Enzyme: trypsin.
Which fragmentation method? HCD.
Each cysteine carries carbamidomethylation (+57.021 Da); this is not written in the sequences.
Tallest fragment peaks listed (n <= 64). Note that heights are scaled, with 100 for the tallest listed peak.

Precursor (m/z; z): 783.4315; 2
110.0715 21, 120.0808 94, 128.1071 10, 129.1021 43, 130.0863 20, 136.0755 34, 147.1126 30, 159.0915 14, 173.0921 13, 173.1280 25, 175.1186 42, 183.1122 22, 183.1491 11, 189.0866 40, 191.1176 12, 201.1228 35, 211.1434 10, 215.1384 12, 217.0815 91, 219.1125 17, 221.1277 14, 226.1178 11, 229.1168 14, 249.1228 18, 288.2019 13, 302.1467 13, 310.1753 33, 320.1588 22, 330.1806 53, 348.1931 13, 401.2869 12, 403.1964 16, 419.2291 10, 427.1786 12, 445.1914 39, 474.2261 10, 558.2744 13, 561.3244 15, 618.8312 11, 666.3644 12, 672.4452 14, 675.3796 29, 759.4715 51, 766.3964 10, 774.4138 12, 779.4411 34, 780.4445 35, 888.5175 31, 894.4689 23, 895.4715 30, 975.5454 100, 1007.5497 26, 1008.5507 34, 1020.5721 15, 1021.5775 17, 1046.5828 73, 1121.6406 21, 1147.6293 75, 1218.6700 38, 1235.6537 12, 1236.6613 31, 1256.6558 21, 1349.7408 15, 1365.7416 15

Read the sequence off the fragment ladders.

Given a precursor m/z of 783.4315 and a charge of 2+, the neutral mass equals 1564.848 Da.

y series | from C-terminus | start H2O + H+ (19.018):
y1 175.1186: +156.1008 = R
y2 288.2019: +113.0833 = L/I
y3 401.2869: +113.0850 = L/I
y? 672.4452: +271.1583 = a stretch of undetermined residues
y? 759.4715: +87.0263 = S
y? 888.5175: +129.0460 = E
y? 975.5454: +87.0279 = S
y? 1046.5828: +71.0374 = A
y? 1147.6293: +101.0465 = T
y? 1218.6700: +71.0407 = A
y? 1365.7416: +147.0716 = F
From: last y ion; to: whole peptide (MH+); difference: 200.11 = tentatively L/I + S, or T + V, order unknown

b series, reading in from the N-terminus, initial value a proton (1.007):
b2 201.1228: +200.1155 = tentatively L/I + S, or T + V, order unknown
b3 348.1931: +147.0703 = F
b4 419.2291: +71.0360 = A

So far the sequence reads <gap 200.1155>FATASES<gap 271.1583>LLR, with masses in place of the unread parts. I and L are not distinguished.

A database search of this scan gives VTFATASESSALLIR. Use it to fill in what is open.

200.1155 Da is VT, whose residues add up to 200.116.
271.1583 Da is SAL, whose residues add up to 271.153.
The whole peptide comes to 1564.846 Da, against 1564.848 measured.

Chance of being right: 99%
Ions assigned:
ion	m/z
Imm-F	120.0808
int. AT	173.0921
a(2)	173.1280
y(1)	175.1186
b(2)-H2O	183.1122
int. SE-CO	189.0866
int. FA-CO	191.1176
b(2)	201.1228
int. SE	217.0815
int. FA	219.1125
int. TF-CO	221.1277
int. TF	249.1228
y(2)	288.2019
int. TFA	320.1588
b(3)-H2O	330.1806
b(3)	348.1931
y(3)	401.2869
b(4)	419.2291
y(6)	672.4452
y(7)	759.4715
y(8)	888.5175
y(9)	975.5454
y(10)	1046.5828
y(11)	1147.6293
y(12)	1218.6700
y(13)	1365.7416